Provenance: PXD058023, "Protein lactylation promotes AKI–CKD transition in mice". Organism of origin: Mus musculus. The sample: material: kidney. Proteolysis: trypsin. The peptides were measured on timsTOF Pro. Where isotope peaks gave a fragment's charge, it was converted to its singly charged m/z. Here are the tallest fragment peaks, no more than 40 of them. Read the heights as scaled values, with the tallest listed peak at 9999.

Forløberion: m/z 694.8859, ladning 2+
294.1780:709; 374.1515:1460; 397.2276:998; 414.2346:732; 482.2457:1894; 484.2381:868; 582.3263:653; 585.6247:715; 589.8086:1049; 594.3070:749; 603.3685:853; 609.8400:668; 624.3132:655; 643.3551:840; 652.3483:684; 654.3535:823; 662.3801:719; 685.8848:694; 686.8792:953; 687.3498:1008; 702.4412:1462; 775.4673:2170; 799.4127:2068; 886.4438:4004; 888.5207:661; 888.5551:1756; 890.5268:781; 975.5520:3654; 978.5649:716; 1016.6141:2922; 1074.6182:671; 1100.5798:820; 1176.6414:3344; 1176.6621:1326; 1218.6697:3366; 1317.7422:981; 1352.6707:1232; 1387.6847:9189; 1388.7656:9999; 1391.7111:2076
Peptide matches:
1. AVGSVSWVELK[hydroxyisobutyryl]K 75%
2. AVGSVSWVELKK[hydroxyisobutyryl] 10%
Neutral mass: 1387.757 Da
Matched peaks, taking the likeliest candidate: y4+ 603.3685 | y5+ 702.4412 | y6+ 888.5207 | y7+ 975.5520 | y8+ 1074.6182 | y10+ 1218.6697 | y10++ 609.8400 | y11+ 1317.7422 | b5+ 414.2346 | b7+ 687.3498 | precursor-H2O++ 685.8848